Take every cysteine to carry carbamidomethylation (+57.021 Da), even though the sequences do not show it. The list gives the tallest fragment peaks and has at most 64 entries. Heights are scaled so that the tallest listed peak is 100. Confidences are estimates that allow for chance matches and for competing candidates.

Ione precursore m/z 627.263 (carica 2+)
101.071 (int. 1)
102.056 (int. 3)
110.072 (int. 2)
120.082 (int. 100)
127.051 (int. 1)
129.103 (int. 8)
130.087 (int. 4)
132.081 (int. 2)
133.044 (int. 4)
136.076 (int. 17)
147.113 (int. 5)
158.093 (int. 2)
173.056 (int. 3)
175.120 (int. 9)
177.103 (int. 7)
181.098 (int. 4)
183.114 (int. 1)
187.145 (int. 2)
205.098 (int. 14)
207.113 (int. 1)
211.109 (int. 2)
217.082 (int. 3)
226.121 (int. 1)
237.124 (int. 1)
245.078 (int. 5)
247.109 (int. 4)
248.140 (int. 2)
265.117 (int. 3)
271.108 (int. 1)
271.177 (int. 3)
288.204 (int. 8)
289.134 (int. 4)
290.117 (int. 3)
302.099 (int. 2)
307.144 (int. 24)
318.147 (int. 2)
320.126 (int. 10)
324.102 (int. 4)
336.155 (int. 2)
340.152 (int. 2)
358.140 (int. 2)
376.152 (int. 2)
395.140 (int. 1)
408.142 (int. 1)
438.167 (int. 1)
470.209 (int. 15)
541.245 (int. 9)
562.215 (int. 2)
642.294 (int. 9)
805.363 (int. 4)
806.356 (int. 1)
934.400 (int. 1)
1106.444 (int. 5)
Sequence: FGDEYTAYCK
Assignment confidence: firm, 99%
Not ruled out: -
Molecular formula: C56H76N12O19S | Monoisotopic mass: 1252.5070 Da | Backbone bonds with an ion: 9 of 9 | From protein: Isoprenylcysteine carboxyl methyltransferase (HMPREF9195_01209, A0AA87TEY1) | Neutral mass: 1252.511 Da
Identified fragments:
- 147.113: y1
- 307.144: y2
- 470.209: y3
- 541.245: y4
- 642.294: y5
- 805.363: y6
- 934.400: y7
- 1106.444: y9
- 205.098: b2
- 320.126: b3
- 129.103: y1-H2O
- 130.087: y1-NH3
- 289.134: y2-H2O
- 290.117: y2-NH3
- 177.103: a2
- 173.056: internal-GD
- 217.082: internal-DE-CO
- 237.124: internal-YT-CO
- 245.078: internal-DE
- 247.109: internal-YT-H2O
- 265.117: internal-YT
- 302.099: internal-GDE
- 318.147: internal-YTA-H2O
- 324.102: internal-YC
- 336.155: internal-YTA
- 395.140: internal-AYC
- 408.142: internal-DEY
- 102.056: imm. E
- 120.082: imm. F
- 133.044: imm. C(cam)
- 136.076: imm. Y

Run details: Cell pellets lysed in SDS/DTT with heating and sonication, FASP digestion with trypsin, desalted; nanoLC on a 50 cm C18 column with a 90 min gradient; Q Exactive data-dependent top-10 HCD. Sample conditions: material: cell pellet. The protease used was trypsin. The mass spectrometer used for acquisition was Q Exactive.